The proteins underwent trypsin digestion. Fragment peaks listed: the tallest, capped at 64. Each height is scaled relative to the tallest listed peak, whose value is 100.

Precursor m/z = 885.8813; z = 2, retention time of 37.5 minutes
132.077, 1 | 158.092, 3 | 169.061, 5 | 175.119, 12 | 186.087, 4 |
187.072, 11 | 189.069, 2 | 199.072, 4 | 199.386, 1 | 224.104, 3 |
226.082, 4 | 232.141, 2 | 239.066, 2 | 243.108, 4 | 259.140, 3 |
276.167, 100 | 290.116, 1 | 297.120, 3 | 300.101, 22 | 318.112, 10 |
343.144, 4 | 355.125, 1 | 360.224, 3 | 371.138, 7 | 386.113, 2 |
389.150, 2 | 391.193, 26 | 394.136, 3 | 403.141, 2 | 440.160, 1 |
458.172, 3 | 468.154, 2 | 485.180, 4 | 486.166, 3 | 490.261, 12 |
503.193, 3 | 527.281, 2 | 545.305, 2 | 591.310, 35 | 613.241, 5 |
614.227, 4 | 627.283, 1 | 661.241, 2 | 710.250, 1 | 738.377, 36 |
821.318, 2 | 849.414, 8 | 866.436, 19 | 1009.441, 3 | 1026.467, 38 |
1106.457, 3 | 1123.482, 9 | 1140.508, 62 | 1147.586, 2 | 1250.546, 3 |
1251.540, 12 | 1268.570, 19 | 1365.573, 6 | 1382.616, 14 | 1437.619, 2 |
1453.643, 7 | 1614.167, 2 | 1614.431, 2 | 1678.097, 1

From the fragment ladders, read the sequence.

Neutral precursor mass: 1769.748 Da, from m/z 885.8813 at charge 2+.

y series, C-terminal end first, starting from the mass of water plus a proton (19.018):
y1 175.119: +156.101 = R
y2 276.167: +101.048 = T
y3 391.193: +115.026 = D
y4 490.261: +99.068 = V
y5 591.310: +101.049 = T
y6 738.377: +147.067 = F
y7 866.436: +128.059 = Q
y8 1026.467: +160.031 = C(+57.02)
y9 1140.508: +114.041 = N
y10 1268.570: +128.062 = Q
y11 1382.616: +114.046 = N
y12 1453.643: +71.027 = A
The gap from the last y ion to the whole peptide (MH+) is 317.11, which corresponds to tentatively M + W, order unknown

Take a proton (1.007) as the start and read the b series from the N-terminus:
b? 187.072: +186.065 = tentatively W, or A + D, or E + G, order unknown
b? 318.112: +131.040 = M
b? 389.150: +71.038 = A
b? 503.193: +114.043 = N

These singly charged ions give only part of the sequence: [186.065]MANQNC[+57.0215]QFTVDTR.

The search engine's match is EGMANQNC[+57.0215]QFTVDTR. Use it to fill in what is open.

The gap of 186.065 is EG, calculated 186.064.
Total: 1769.746 Da calculated, 1769.748 Da from the precursor.

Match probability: 0.99
Assigned peaks:
| m/z | ion |
|---|---|
| 158.092 | y1-NH3+ |
| 169.061 | b2-H2O+ |
| 175.119 | y1+ |
| 186.087 | int(AN) |
| 187.072 | b2+ |
| 189.069 | int(GM) |
| 243.108 | int(NQ) |
| 259.140 | y2-NH3+ |
| 276.167 | y2+ |
| 290.116 | a3+ |
| 300.101 | b3-H2O+ |
| 318.112 | b3+ |
| 371.138 | b4-H2O+ |
| 389.150 | b4+ |
| 391.193 | y3+ |
| 403.141 | int(QNC[+57.0215]) |
| 485.180 | b5-H2O+ |
| 486.166 | b5-NH3+ |
| 490.261 | y4+ |
| 503.193 | b5+ |
| 591.310 | y5+ |
| 613.241 | b6-H2O+ |
| 614.227 | b6-NH3+ |
| 738.377 | y6+ |
| 849.414 | y7-NH3+ |
| 866.436 | y7+ |
| 1009.441 | y8-NH3+ |
| 1026.467 | y8+ |
| 1123.482 | y9-NH3+ |
| 1140.508 | y9+ |
| 1251.540 | y10-NH3+ |
| 1268.570 | y10+ |
| 1365.573 | y11-NH3+ |
| 1382.616 | y11+ |
| 1453.643 | y12+ |